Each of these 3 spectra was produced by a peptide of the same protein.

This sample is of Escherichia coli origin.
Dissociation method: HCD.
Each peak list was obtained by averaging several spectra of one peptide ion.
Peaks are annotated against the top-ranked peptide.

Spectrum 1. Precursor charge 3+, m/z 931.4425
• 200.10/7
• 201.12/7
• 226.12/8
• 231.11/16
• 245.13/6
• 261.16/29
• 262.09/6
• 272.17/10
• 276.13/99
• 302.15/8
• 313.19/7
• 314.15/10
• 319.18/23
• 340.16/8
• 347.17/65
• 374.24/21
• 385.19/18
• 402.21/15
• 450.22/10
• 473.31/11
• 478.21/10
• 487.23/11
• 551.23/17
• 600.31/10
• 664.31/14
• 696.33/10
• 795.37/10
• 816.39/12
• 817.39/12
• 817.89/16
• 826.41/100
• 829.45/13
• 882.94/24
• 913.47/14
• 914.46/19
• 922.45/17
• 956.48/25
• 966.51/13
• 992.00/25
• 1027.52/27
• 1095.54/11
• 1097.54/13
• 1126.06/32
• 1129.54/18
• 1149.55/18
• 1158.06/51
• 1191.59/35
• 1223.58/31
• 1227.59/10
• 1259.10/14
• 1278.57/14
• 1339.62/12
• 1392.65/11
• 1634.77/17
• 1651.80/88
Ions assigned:
261.16	y2
374.24	y3
473.31	y4
829.45	y7
966.51	y8
1339.62	y11
1651.80	y14
826.41	y14^2
882.94	y15^2
956.48	y16^2
992.00	y17^2
1027.52	y18^2
1129.54	y20^2
1158.06	y21^2
1223.58	y22^2
1259.10	y23^2
276.13	b3
347.17	b4
478.21	b5
1634.77	y14-NH3
817.39	y14-H2O^2
817.89	y14-NH3^2
1097.54	y20-CH4SO^2
1126.06	y21-CH4SO^2
1149.55	y21-NH3^2
1191.59	y22-CH4SO^2
319.18	a4
450.22	a5
262.09	int GGM[Oxidation]
313.19	int PSK
Call: GAFAMGGM[Oxidation]AAFIPSKDEEHNNQVLNK (confident, 99%)

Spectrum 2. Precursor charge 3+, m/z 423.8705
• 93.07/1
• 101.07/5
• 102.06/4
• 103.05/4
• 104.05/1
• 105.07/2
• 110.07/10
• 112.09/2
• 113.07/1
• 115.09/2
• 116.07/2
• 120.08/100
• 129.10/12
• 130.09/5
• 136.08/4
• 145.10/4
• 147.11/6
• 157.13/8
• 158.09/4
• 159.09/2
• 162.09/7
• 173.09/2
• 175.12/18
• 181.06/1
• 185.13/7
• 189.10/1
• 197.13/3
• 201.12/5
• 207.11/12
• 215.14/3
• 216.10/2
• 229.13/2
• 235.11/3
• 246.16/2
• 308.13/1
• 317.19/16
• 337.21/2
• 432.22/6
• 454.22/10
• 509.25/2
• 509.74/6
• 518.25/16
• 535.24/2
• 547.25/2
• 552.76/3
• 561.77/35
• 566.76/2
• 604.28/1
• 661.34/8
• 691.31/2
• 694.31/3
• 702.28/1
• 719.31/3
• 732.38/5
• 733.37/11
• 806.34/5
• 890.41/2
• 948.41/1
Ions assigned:
175.12	y1
246.16	y2
317.19	y3
432.22	y4
547.25	y5
694.31	y6
454.22	y8^2
518.25	y9^2
561.77	y10^2
235.11	b2
158.09	y1-NH3
229.13	y2-NH3
890.41	y8-NH3
509.25	y9-H2O^2
509.74	y9-NH3^2
552.76	y10-H2O^2
207.11	a2
216.10	int SQ
101.07	Imm-Q
112.09	Imm-R-NH3
120.08	Imm-F
Call: FSQGRFDDAAR (confident, 99%)

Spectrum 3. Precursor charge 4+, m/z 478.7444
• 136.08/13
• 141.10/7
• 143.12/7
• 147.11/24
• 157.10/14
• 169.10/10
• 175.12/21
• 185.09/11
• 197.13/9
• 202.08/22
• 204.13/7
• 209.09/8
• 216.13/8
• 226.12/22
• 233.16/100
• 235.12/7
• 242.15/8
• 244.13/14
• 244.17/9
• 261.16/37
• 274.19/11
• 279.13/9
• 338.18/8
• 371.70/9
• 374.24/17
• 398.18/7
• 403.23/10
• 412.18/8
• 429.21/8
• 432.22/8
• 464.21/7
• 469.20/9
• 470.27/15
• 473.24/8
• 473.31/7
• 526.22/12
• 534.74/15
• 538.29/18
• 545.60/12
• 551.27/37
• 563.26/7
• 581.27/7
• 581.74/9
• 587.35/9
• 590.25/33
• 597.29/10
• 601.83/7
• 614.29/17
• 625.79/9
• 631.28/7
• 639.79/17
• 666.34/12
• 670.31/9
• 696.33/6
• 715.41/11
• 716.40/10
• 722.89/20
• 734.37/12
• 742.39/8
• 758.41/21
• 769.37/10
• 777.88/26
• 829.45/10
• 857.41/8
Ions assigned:
147.11	y1
374.24	y3
473.31	y4
715.41	y6
829.45	y7
670.31	y11^2
734.37	y12^2
777.88	y13^2
261.16	b2
551.27	b14^3
244.13	y2-NH3
769.37	y13-NH3^2
233.16	a2
Call: FIPSKDEEHNNQVLNK (confident, 99%)

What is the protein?
Malate synthase A (aceB, P08997).

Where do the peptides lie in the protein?
GAFAMGGMAAFIPSKDEEHNNQVLNK (323-348), FIPSKDEEHNNQVLNK (333-348), FSQGRFDDAAR (499-509).

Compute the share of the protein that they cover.
37 of 533 residues (7%).